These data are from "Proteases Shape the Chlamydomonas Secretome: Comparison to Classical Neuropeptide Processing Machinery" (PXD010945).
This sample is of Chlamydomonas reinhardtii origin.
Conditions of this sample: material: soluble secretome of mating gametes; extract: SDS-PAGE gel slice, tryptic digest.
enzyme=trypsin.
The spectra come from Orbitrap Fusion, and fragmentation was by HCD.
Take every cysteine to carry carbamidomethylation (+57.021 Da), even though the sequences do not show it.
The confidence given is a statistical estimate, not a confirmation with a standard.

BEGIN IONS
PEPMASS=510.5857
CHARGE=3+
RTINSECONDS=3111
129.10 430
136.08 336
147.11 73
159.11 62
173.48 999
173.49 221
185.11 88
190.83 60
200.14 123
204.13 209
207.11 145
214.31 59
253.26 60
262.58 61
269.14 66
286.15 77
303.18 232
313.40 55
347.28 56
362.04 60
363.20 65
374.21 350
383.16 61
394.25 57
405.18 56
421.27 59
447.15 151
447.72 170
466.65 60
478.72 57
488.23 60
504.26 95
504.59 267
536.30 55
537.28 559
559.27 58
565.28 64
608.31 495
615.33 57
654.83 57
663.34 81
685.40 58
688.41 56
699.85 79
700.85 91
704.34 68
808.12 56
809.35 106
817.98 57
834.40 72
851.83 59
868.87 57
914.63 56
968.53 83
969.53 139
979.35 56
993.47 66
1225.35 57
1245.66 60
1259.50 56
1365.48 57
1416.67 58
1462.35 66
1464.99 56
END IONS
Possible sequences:
#1 AKYPSM[Oxidation]DLAYAAGR [very high, 99%]
Modified residues: oxidation on M6; Chemical formula: C67H104N18O21S; Mass error: +0.6 ppm; Cleavages seen: 7 of 13; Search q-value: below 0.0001; Source protein: 1-deoxy-D-xylulose-5-phosphate reductoisomerase (CHLRE_12g546050v5, A0A2K3D6J2); Organism: Chlamydomonas reinhardtii; Observed mass: 1528.735 Da
Fragment ions: 303.18 is y3, 374.21 is y4, 537.28 is y5, 269.14 is y5++, 608.31 is y6, 200.14 is b2, 363.20 is b3, 809.35 is b7, 405.18 is b7++, 993.47 is b9, 286.15 is y3-NH3, 488.23 is b9-H2O++, 447.15 is internal PSM[Oxidation]D, 136.08 is Imm-Y